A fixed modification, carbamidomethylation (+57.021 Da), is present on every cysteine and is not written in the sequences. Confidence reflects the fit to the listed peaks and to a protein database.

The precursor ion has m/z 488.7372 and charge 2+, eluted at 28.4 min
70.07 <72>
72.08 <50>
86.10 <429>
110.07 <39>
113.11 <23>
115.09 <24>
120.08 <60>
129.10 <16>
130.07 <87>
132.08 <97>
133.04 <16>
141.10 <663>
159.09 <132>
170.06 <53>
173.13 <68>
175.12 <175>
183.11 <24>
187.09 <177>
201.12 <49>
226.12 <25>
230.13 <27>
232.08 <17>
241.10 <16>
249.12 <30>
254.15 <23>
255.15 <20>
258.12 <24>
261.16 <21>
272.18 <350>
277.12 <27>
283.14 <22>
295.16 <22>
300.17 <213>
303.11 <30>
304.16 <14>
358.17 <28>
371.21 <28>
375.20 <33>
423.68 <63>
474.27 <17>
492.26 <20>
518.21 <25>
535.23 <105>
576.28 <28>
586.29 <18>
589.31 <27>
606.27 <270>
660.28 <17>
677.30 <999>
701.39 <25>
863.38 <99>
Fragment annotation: 175.12 -> y1 +R, 304.16 -> y2 +E, 375.20 -> y3 +A, 535.23 -> y4 +C, 606.27 -> y5 +A, 677.30 -> y6 +A, 863.38 -> y7 +W, 300.17 -> b2 +LW, 371.21 -> b3 +A, 358.17 -> y3-NH3, 518.21 -> y4-NH3, 660.28 -> y6-NH3, 423.68 -> y7-NH3++, 272.18 -> a2, 230.13 -> internal WA-CO, 232.08 -> internal AC, 258.12 -> internal WA, 303.11 -> internal AAC, 86.10 -> immonium L/I, 133.04 -> immonium C(cam), 159.09 -> immonium W
Interpretation: LWAACAER (confidence 99%)
Modified residues: only the fixed ones
Calculated monoisotopic mass: 975.4596 Da
Cleavages seen: 7 of 7
Species: Frankia alni
Order not shown by the fragments: none

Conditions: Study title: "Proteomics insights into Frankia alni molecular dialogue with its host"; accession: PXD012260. Species sampled: Frankia alni ACN14a. Proteins briefly run into SDS-PAGE, excised as a single band, trypsin-digested; peptides analysed by nanoLC-MS/MS on a Q Exactive HF. Sample conditions: strain: ACN14a. Enzymatic digestion was performed using trypsin.